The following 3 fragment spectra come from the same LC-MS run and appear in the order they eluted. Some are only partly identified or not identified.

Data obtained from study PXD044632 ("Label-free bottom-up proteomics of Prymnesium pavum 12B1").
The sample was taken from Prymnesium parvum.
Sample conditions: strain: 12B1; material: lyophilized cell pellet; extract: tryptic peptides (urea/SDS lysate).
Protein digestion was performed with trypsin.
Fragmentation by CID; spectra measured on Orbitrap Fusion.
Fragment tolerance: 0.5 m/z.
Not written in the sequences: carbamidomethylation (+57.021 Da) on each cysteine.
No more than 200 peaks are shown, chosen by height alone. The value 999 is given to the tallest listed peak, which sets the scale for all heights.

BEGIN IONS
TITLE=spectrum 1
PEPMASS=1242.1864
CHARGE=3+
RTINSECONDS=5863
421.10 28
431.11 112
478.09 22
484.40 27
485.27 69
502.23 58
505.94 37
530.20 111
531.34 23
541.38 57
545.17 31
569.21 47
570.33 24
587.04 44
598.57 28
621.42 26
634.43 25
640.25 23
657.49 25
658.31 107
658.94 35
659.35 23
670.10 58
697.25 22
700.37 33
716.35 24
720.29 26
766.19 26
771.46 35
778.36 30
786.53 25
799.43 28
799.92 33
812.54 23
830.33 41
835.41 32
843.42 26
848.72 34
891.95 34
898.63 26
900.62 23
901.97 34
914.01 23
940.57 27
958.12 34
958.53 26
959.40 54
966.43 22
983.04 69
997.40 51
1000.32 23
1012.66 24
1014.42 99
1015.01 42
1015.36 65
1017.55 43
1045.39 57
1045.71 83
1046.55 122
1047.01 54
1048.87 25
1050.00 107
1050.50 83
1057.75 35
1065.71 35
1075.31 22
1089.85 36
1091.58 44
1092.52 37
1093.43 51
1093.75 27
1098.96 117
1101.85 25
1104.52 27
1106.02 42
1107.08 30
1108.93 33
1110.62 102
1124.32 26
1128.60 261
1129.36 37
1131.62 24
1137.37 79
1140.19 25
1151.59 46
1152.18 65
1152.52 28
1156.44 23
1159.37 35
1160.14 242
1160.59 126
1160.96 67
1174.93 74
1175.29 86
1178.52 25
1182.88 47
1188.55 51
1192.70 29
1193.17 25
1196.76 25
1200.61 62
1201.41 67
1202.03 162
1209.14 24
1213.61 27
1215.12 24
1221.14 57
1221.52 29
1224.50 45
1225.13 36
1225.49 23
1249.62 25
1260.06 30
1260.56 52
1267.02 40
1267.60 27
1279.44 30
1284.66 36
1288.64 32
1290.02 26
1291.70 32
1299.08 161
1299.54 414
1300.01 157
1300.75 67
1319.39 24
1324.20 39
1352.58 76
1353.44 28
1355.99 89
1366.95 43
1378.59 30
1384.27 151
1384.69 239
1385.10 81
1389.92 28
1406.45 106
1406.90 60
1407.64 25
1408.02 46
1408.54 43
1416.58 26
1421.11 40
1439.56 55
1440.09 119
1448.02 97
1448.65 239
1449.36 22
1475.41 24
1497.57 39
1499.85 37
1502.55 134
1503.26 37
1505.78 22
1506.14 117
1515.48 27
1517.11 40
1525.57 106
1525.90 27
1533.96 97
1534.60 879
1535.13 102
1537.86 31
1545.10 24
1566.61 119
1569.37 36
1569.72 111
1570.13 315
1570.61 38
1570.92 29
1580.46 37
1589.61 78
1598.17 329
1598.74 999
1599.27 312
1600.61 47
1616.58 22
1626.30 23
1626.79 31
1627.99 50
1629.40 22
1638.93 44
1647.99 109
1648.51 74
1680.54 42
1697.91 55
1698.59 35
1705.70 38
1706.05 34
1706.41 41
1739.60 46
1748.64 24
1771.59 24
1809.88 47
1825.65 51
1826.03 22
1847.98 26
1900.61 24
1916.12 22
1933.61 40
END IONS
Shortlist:
#1 SDLDVGAGDQGIMFGYASDETENCM(ox)PLTHM(ox)MATK, probability 40%
#2 SDLDVGAGDQGIMFGYASDETENCM(ox)PLTHMM(ox)ATK, probability 40%
#3 SDLDVGAGDQGIMFGYASDETENCMPLTHM(ox)M(ox)ATK, probability 10%
The fragments leave the site open.
Ion assignments (first sequence):
y27^2	1534.60
y29^2	1598.17
y28^2	1570.13
b12	1128.60
y20^2	1160.14
y22^2	1299.08
y24^2	1384.27
y30^3	1098.96
b4	431.11
b5	530.20
y30^2	1647.99
b7	658.31
y18^2	1050.00
y27-17^2 or y27-18^2	1525.57
b14	1406.45
y17^2	1014.42
y25^2	1448.02
y23^2	1355.99
y9	1045.71
y11	1352.58
y15	1825.65
b9	830.33
y7	835.41
b16	1626.79
y11 iso1	1353.44
b5 iso1	531.34

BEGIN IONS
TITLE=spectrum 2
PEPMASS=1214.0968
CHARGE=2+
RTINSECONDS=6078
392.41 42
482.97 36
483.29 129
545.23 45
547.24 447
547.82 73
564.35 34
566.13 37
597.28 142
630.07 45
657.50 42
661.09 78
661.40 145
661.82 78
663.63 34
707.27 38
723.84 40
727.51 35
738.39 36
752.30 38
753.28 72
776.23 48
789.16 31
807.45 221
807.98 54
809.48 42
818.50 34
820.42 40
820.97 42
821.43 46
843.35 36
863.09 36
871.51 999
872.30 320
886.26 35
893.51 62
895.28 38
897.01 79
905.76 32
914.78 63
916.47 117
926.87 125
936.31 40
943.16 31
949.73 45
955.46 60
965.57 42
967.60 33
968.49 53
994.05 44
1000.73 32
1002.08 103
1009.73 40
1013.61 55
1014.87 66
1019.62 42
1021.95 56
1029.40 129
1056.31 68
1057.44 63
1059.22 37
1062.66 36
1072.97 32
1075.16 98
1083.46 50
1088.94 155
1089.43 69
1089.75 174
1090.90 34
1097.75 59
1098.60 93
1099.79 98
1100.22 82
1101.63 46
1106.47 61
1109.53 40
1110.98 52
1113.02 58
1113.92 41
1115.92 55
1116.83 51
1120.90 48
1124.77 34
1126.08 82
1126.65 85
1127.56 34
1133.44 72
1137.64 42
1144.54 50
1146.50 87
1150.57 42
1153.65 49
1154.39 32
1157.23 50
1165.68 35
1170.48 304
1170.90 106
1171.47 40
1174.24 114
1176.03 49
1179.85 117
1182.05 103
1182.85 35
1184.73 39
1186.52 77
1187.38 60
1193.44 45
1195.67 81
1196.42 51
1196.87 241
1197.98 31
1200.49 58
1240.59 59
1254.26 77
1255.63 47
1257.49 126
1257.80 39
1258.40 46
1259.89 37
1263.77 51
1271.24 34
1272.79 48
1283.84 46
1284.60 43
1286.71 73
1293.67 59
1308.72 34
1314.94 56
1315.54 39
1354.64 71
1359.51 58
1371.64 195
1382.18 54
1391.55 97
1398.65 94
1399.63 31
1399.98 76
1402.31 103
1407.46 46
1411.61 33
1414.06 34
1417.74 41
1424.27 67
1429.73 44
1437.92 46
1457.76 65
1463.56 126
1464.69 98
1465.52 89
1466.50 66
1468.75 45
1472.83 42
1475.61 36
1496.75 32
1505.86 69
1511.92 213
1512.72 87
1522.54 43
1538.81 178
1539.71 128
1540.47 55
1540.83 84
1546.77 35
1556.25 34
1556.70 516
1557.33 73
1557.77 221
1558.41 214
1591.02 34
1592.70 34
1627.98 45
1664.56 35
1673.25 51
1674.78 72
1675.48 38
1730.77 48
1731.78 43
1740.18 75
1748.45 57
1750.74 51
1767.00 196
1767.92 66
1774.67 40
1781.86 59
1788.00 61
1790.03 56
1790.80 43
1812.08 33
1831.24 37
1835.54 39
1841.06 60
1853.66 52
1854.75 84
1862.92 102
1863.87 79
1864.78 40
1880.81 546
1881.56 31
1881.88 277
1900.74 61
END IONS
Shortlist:
#1 GPAVLAEDYLDINGQPINPQM(ox)R, probability 90%
Monoisotopic mass: 2426.1900 Da; Error: -4.5 ppm
Ion assignments:
y7	871.51
b18	1880.81
b15	1556.70
y4	547.24
y10	1170.48
y13	1511.92
b17	1767.00
b13	1371.64
b15-18	1538.81
y5	661.40
b10	1029.40
b12	1257.49
b9	916.47
b18-18	1862.92
y12	1398.65
y13 iso1	1512.72
b11-18	1126.65
b8	753.28
y14	1674.78
b13-17	1354.64
b17 iso1	1767.92
b11	1144.54
b11-18 iso1	1127.56
b14-17	1411.61
y12 iso1	1399.63

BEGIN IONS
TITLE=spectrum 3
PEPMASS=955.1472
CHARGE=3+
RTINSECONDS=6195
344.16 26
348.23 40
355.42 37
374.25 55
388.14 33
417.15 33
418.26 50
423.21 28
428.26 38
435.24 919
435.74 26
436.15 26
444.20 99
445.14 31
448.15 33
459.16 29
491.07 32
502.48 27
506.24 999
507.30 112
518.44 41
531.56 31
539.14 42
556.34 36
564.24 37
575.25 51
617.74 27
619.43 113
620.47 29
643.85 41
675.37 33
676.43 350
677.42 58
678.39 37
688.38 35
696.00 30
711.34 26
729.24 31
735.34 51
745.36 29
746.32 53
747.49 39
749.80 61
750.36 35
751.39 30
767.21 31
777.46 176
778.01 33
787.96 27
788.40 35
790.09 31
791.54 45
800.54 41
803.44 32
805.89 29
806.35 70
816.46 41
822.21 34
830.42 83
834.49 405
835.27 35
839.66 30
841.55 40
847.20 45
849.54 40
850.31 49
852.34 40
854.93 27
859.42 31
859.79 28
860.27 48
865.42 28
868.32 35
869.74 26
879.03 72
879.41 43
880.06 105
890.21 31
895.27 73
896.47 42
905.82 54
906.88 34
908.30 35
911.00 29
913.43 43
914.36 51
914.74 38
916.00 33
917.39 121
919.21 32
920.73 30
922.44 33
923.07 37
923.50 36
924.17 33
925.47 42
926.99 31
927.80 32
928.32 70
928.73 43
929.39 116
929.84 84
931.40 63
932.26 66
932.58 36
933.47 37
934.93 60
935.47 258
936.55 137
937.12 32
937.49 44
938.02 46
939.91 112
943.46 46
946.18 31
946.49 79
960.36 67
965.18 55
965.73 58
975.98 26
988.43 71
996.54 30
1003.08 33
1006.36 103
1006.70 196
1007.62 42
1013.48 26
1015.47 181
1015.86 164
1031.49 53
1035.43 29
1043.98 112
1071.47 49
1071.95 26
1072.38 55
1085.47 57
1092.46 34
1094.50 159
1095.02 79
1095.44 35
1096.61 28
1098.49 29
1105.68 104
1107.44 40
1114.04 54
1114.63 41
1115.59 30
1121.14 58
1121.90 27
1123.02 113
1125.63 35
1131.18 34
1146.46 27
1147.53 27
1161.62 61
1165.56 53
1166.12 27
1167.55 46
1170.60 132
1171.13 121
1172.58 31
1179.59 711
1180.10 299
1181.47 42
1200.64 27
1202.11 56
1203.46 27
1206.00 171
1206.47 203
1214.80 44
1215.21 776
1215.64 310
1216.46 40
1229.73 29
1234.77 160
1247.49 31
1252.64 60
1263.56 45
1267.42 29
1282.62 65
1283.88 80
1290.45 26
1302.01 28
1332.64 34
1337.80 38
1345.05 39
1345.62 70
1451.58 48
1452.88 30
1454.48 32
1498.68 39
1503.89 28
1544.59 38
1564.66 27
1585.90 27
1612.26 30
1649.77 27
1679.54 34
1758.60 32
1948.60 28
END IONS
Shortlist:
#1 VMLM(ox)PEKDPNVDLIM(ox)VATGTGIAPYR, probability 60%
#2 VM(ox)LMPEKDPNVDLIM(ox)VATGTGIAPYR, probability 35%
The fragments leave the site open.
Ion assignments (first sequence):
y4	506.24
y3	435.24
b23^2	1215.21
b22^2	1179.59
y8	834.49
y6	676.43
y9	935.47
b23-18^2 or b23-17^2	1206.47
y10 or b18-18^2	1006.70
b18^2	1015.47
y7	777.46
b20^2	1094.50
y9 iso1	936.55
b22-18^2	1170.60
b16^2	929.39
b21^2	1123.02
y5	619.43
y4 iso1	507.30
b19^2	1043.98
b15^2	880.06
y11	1105.68
y6 iso1	677.42
b13	1498.68
y5 iso1	620.47
b3	344.16